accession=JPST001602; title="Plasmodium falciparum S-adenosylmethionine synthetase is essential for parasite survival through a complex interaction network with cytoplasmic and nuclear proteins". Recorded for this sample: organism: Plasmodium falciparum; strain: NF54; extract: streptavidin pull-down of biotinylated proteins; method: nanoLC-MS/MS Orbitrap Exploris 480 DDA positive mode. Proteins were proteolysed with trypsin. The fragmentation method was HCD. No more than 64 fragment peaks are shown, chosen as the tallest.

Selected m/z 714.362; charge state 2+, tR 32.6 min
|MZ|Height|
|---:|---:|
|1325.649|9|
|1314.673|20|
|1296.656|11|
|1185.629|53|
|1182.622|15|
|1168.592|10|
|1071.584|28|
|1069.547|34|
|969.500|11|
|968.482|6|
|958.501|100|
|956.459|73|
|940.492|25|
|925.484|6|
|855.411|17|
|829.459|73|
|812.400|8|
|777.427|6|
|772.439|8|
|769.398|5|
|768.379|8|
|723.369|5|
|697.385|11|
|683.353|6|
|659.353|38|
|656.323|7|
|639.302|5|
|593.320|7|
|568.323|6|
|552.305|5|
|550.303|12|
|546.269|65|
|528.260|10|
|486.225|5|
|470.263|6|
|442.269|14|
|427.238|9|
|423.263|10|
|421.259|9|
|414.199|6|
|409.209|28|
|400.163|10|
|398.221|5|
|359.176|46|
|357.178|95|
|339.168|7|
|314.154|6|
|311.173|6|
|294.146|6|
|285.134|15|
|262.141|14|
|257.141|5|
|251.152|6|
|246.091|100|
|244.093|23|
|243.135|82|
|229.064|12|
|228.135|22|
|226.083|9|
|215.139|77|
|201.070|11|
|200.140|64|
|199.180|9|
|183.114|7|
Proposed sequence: MNLITSSEEYLK [99%]
Modifications: none
Molecular formula: C62H102N14O22S
Monoisotopic mass: 1426.7014 Da
Intensity explained: 23%
Bond coverage: 7 of 11
Labelled peaks: y3 +YLK at 423.26, y4 +E at 552.31, y6 +SE at 768.38, y7 +S at 855.41, y8 +T at 956.46, y9 +I at 1069.55, y10 +L at 1182.62, b2 +MN at 246.09, b3 +L at 359.18, b2-NH3 at 229.06, int. NLIT at 442.27
Probably mixed in: IENIEGIIHFDK (2+, m/z 714.38): b2 at 243.14, y2 at 262.14, b3 at 357.18, y3 at 409.21, b4 at 470.26, y4 at 546.27, b6 at 656.32, y5 at 659.35, y6 at 772.44, y7 at 829.46, y8 at 958.50, y9 at 1071.58, y10 at 1185.63, y11 at 1314.67